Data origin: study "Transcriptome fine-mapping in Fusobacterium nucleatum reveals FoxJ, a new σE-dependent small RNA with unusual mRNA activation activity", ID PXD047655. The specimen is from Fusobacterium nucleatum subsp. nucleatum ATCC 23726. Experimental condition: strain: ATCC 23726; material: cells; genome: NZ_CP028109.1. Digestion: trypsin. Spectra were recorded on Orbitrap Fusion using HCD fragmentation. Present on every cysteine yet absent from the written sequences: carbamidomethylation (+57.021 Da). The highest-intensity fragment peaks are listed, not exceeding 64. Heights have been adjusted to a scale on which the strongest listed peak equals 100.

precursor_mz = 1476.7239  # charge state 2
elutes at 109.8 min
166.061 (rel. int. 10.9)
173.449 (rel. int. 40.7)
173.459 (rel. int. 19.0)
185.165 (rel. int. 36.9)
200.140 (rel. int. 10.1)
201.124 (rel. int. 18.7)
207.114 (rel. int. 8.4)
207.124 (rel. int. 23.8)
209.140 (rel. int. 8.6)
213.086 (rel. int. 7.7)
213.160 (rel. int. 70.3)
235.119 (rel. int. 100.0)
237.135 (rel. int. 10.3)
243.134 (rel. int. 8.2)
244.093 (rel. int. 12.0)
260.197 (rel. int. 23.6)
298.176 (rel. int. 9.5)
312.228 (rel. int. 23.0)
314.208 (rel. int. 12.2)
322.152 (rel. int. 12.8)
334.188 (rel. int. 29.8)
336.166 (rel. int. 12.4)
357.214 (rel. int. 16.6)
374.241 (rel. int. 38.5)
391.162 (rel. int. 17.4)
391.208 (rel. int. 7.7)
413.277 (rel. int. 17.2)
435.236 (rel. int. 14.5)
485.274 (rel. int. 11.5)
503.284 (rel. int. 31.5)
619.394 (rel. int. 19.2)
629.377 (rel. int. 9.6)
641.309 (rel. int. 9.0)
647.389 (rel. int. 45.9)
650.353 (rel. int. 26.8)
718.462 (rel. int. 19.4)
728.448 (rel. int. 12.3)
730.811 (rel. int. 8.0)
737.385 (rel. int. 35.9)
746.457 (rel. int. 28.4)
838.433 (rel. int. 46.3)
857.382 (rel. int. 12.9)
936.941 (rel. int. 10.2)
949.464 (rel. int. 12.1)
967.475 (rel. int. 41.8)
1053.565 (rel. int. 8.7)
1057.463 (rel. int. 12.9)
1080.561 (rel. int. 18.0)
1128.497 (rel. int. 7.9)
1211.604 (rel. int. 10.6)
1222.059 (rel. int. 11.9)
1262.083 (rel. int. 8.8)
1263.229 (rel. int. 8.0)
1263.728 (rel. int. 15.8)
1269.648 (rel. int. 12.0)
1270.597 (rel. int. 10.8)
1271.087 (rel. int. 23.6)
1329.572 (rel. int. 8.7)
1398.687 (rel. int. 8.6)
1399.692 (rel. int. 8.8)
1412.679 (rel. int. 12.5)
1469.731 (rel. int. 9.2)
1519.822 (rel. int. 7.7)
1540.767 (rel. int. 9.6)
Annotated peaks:
mz,ion
260.20,y2 +LK
374.24,y3 +N
503.28,y4 +E
650.35,y5 +F
737.39,y6 +S
838.43,y7 +T
967.48,y8 +E
1080.56,y9 +I
1211.60,y10 +M
1412.68,y12 +SN
1222.06,y22^2+
1270.60,y23^2+ +P
213.16,b2 +VL
312.23,b3 +V
413.28,b4 +T
647.39,b6 +PH
746.46,b7 +V
1269.65,b12
1398.69,b13 +E
1469.73,b14 +A
1540.77,b15 +A
936.94,b18^2+ +SNM
357.21,y3-NH3
485.27,y4-H2O
949.46,y8-H2O
1262.08,y23-NH3^2+
629.38,b6-H2O
728.45,b7-H2O
185.17,a2
619.39,a6
718.46,a7
201.12,internal-VT
207.12,internal-PH-CO
209.14,internal-HV-CO
235.12,internal-PH
237.14,internal-HV
243.13,internal-IE
244.09,internal-EN
298.18,internal-VTP
314.21,internal-LVT
334.19,internal-PHV
336.17,internal-TPH
391.16,internal-FEN
391.21,internal-PHVG
435.24,internal-VTPH
641.31,internal-PHVGSY
1271.09,y23^2+ iso1
1399.69,b13 iso1
Sequence: VLVTPHVGSYTDEAASNMIETSFENLK
Conf.: almost certain
Modifications: none | Mass error: +3.7 ppm | Share of listed intensity explained: 84% | Bonds covered: 19 of 26 | Organism: Fusobacterium nucleatum | Precursor neutral mass: 2951.433 Da | Order not fixed by the main ion series: V1-L2, G8-D12, S16-N17, L26-K27